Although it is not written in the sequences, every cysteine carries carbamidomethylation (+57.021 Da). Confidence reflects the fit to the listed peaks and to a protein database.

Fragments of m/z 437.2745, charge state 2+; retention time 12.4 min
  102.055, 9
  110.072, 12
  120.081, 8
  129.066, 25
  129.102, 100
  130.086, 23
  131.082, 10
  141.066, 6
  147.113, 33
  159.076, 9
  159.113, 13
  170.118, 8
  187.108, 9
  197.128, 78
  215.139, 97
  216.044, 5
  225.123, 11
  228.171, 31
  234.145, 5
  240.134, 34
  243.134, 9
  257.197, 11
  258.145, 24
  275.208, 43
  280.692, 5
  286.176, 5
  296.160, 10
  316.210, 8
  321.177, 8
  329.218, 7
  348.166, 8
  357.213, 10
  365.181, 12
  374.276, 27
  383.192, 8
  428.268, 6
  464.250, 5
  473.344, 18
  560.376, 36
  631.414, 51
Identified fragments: 147.113 is y1 +K, 275.208 is y2 +K, 374.276 is y3 +V, 473.344 is y4 +V, 560.376 is y5 +S, 280.692 is y5^2, 631.414 is y6 +A, 316.210 is y6^2, 243.134 is b2 +EI, 129.102 is y1-H2O, 130.086 is y1-NH3, 257.197 is y2-H2O, 225.123 is b2-H2O, 296.160 is b3-H2O, 383.192 is b4-H2O, 102.055 is a1, 215.139 is a2, 286.176 is a3, 428.268 is precursor-H2O^2, 131.082 is internal AS-CO, 141.066 is internal AS-H2O, 159.076 is internal AS, 159.113 is internal SV-CO, 187.108 is internal SV, 228.171 is internal VK, 240.134 is internal ASV-H2O, 258.145 is internal ASV, 357.213 is internal ASVV
Peptide: EIASVVKK
Estimated probability: 99%
Close rivals: nothing close
Chemical formula: C39H72N10O12; Calculated mass: 872.5331 Da; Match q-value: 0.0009; Species: Mus musculus; Measured neutral mass: 872.534 Da; Residues whose order the peaks leave open: E1-I2

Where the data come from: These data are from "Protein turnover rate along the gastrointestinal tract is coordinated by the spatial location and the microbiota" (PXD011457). This sample is of Mus musculus origin. Epithelial cells were lysed in boiling SDS buffer, digested with LysC by FASP and fractionated by SAX into pH fractions. Mucus samples were prepared by FASP with guanidinium chloride. Analysis was by nanoLC-MS/MS on a Q Exactive. The sample: fraction: SAX fraction pH 11. Fragmentation: HCD.